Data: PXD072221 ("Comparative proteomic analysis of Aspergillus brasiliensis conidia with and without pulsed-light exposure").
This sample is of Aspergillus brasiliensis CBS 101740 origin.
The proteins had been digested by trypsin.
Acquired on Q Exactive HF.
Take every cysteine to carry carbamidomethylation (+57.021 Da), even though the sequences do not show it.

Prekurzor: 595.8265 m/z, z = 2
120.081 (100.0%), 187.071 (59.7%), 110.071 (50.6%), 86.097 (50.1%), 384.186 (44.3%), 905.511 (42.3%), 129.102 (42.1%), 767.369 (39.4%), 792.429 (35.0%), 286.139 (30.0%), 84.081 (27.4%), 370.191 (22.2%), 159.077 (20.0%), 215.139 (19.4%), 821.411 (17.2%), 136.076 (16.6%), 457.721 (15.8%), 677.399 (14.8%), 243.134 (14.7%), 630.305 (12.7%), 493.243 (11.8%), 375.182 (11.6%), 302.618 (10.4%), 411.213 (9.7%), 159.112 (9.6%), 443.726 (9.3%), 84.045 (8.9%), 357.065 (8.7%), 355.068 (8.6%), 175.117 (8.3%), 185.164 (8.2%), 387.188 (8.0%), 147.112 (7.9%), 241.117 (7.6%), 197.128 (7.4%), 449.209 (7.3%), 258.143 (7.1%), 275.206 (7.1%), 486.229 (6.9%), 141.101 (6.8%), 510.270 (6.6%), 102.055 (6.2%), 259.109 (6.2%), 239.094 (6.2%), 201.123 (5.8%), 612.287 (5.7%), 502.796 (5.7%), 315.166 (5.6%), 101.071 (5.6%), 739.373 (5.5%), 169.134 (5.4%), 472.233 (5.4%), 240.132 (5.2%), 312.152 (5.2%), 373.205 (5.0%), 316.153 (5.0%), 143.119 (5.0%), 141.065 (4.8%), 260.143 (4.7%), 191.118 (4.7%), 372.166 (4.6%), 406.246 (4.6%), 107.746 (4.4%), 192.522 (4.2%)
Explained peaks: 147.112: y1, 275.206: y2, 406.246: y3, 677.399: y6, 792.429: y7, 905.511: y8, 502.796: y9^2, 187.071: b2, 286.139: b3, 129.102: y1-H2O, 159.077: a2, 258.143: a3, 387.188: internal DSLA, 84.081: imm. K-NH3, 86.097: imm. L/I
Candidate: DAVLDSLAMKK, confident, 99%
Modified residues: none
Formula: C51H91N13O17S
Monoisotopic mass: 1189.6377 Da
Precursor mass error: +0.7 ppm
Bonds covered: 7 of 10
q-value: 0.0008
Neutral mass: 1189.638 Da